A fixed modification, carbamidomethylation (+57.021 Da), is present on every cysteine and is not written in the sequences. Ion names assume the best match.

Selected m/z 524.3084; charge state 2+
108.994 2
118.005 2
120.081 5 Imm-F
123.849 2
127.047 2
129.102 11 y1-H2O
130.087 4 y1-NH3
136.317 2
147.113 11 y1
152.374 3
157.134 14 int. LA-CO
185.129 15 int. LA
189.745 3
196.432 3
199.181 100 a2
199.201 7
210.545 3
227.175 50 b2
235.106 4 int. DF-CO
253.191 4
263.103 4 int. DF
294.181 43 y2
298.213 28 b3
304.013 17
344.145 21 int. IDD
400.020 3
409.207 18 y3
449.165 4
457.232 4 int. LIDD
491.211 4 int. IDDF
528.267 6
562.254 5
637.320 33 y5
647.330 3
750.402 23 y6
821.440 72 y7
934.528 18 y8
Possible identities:
- ILALIDDFK (secure)
Modifications: none
Formula: C50H82N10O14
Theoretical neutral mass: 1046.6012 Da
From protein: Methyl-accepting chemotaxis protein (HCBAA847_1288, A0AAI8MNK5)
Measured neutral mass: 1046.602 Da
Residues the ladder does not order: I5-D6

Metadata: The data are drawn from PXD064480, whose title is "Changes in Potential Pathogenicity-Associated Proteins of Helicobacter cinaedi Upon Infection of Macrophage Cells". Source species: Helicobacter cinaedi CCUG 18818 = ATCC BAA-847. Sample details: strain: ATCC BAA-847. Enzymatic digestion was performed using trypsin. Recorded on Q Exactive HF.